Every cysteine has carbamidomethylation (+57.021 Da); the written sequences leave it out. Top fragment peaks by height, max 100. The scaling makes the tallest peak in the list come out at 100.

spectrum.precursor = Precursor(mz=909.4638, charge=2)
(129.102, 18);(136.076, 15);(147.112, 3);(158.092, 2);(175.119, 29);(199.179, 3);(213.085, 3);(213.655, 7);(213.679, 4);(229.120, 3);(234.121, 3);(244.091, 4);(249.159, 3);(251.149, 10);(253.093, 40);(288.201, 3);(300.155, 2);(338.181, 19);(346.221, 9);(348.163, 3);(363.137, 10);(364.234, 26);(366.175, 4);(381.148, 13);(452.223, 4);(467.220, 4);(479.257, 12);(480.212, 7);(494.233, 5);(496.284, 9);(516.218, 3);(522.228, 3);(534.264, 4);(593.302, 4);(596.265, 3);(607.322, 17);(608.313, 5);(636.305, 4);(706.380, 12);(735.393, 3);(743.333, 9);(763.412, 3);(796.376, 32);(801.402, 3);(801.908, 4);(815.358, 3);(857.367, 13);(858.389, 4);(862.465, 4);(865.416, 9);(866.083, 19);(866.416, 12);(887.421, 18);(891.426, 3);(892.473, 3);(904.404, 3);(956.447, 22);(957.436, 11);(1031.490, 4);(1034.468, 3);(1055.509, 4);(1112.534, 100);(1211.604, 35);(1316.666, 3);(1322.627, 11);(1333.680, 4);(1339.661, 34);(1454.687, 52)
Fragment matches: y1 at 175.12 | y2 at 338.18 | y3 at 467.22 | y4 at 596.27 | y5 at 743.33 | y6 at 857.37 | y7 at 956.45 | y8 at 1055.51 | y9 at 1112.53 | y10 at 1211.60 | y11 at 1339.66 | y12 at 1454.69 | y13(2+) at 796.38 | b3 at 364.23 | b4 at 479.26 | b5 at 607.32 | b6 at 706.38 | b7 at 763.41 | b8 at 862.47 | y1-NH3 at 158.09 | y11-NH3 at 1322.63 | b3-H2O at 346.22 | b12-H2O at 1333.68 | a2 at 199.18 | int. DQ at 244.09 | int. LH at 251.15 | int. HD at 253.09 | int. LHD at 366.18 | int. HDQ at 381.15 | int. LHDQ at 494.23 | immonium Y at 136.08
Call: LLHDQVGVVNFEEYR
Confidence: high
Modifications: none
Chemical formula: C82H124N22O25
Monoisotopic mass: 1816.9108 Da
Error: +1.2 ppm
Bonds covered: 13 of 14
Neutral mass: 1816.913 Da

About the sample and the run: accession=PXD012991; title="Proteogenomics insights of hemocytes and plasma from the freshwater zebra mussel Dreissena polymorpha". Biological source: Dreissena polymorpha. Proteins were subjected to digestion with trypsin. Spectra were acquired on Q Exactive.